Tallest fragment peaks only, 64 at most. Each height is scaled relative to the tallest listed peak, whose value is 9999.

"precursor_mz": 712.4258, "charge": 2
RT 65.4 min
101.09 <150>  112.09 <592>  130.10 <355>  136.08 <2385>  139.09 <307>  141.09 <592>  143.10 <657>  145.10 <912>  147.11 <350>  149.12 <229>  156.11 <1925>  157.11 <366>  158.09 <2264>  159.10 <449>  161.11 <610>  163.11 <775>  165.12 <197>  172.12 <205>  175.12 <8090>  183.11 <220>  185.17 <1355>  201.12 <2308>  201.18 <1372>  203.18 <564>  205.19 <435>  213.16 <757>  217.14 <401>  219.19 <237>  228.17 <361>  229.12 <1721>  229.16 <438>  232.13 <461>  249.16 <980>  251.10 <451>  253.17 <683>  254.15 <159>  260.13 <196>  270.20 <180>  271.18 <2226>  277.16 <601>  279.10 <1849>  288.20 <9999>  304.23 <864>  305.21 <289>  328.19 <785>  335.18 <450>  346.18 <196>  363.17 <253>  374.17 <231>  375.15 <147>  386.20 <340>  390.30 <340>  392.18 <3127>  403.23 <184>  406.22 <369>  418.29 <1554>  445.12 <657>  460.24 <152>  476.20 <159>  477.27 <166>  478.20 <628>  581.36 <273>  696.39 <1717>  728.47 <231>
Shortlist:
- [+304.2054]-LYDLVIDLR (99%)
Mods: an iTRAQ 8-plex tag on the N-terminus
Chemical formula: C59[13C]7H110N15[15N]O18
Precursor mass error: -1.3 ppm
Bond coverage: 6 of 8
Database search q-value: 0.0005
Observed mass: 1422.837 Da
Order not shown by the fragments: L4-I6
Identified fragments: 112.09 -> imm(R-NH3); 136.08 -> imm(Y); 157.11 -> y1-H2O; 158.09 -> y1-NH3; 175.12 -> y1; 185.17 -> int. LV-CO; 201.12 -> int. DL-CO; 213.16 -> int. LV; 229.12 -> int. DL; 251.10 -> int. YD-CO; 270.20 -> y2-H2O; 271.18 -> y2-NH3; 279.10 -> int. YD; 288.20 -> y2; 305.21 -> intact tag; 328.19 -> int. DLV; 386.20 -> y3-NH3; 390.30 -> a1; 392.18 -> int. YDL; 403.23 -> y3; 418.29 -> b1; 581.36 -> b2; 696.39 -> b3; 728.47 -> y6

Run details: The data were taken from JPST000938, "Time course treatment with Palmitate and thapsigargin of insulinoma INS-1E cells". The sample originates from Rattus rattus. Peptides were generated by digestion with trypsin. Acquired on LTQ Orbitrap Velos with HCD.